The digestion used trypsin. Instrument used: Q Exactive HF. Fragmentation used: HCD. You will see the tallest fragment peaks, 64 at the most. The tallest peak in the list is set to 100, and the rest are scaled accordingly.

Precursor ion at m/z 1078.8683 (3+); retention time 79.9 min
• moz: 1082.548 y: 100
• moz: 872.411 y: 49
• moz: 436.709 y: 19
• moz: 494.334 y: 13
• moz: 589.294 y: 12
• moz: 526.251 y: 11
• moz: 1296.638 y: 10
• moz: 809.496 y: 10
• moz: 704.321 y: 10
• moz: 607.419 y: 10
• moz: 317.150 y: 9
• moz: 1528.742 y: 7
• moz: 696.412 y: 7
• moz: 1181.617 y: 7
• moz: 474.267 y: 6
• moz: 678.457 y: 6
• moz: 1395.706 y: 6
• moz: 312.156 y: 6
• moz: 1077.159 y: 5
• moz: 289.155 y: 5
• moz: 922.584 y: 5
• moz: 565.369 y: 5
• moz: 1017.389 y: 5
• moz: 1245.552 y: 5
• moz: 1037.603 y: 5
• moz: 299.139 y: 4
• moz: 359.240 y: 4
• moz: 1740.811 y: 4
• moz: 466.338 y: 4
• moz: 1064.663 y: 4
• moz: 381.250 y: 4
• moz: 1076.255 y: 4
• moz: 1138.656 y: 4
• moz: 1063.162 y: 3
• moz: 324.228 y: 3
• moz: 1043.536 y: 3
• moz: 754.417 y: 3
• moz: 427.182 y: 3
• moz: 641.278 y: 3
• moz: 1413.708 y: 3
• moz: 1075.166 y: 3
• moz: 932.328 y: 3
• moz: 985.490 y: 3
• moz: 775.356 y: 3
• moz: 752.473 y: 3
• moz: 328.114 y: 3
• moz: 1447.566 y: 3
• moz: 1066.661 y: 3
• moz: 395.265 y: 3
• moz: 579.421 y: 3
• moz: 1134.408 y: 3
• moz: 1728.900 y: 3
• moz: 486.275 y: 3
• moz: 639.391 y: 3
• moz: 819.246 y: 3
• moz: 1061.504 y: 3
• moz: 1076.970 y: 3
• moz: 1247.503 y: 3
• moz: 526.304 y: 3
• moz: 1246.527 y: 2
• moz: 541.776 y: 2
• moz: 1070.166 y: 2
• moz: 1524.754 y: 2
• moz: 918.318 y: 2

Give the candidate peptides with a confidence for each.
- LGIPIIAMLDTN(deam)C(cam)DPDVVDVPIPAN(deam)DDAIR	98%

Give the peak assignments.
y10+ (1082.548), y8+ (872.411), y8++ (436.709), b5+ (494.334), y5+ (589.294), int PDVVD (526.251), y12+ (1296.638), b8+ (809.496), y6+ (704.321), b6+ (607.419), b14+ (1528.742), y11+ (1181.617), y4+ (474.267), b7+ (678.457), y13+ (1395.706), int PDV (312.156), b9+ (922.584), b10+ (1037.603), y3+ (359.240), b16+ (1740.811), a5+ (466.338), b4+ (381.250), b11+ (1138.656), int IPI (324.228), int DPDV (427.182), b13+ (1413.708), y9+ (985.490), y7+ (775.356), int DPD (328.114), int PIIA (395.265), a6+ (579.421), int PIIAML (639.391), int PIIAM (526.304), y10++ (541.776)